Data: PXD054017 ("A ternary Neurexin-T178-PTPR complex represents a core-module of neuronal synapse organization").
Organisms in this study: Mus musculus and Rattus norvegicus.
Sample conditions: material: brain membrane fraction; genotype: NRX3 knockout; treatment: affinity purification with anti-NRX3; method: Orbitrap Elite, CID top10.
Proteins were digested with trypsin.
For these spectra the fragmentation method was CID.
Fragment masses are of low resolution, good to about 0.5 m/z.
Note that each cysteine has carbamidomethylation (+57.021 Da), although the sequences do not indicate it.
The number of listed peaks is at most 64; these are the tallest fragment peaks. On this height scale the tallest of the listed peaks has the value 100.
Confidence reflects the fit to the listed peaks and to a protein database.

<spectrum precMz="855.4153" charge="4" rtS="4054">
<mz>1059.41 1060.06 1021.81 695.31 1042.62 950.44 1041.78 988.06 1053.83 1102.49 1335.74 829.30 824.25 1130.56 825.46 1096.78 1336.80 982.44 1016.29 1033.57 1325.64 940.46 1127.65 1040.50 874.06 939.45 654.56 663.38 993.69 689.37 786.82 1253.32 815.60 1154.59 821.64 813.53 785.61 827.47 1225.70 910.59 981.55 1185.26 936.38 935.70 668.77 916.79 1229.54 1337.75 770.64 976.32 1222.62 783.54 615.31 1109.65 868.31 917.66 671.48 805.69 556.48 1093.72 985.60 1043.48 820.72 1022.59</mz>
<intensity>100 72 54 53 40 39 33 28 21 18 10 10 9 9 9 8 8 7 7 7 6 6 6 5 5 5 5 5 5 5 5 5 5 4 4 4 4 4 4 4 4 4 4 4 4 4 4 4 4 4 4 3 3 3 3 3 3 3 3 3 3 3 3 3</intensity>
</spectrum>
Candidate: IELTLTELHDGLPDETAN(deam)LLNEQNCVSHNK
Estimated probability: 75%
Could also be: IELTLTELHDGLPDETANLLNEQNCVSHN(deam)K - 5%; another sequence or form - 20%
Measured neutral mass: 3417.632 Da
What each peak is, assuming the first: y10+ (1229.54), y18++ (1042.62), y18+++ (695.31), y20++ (1127.65), y21++ (1185.26), y25+++ (950.44), y27+++ (1021.81), y29+++ (1102.49), b6+ (671.48), b11+ (1222.62), b12+ (1335.74), y29-H2O+++ (1096.78), b28+++ or y28-H2O+++ (1053.83), b12+ isotope (1336.80)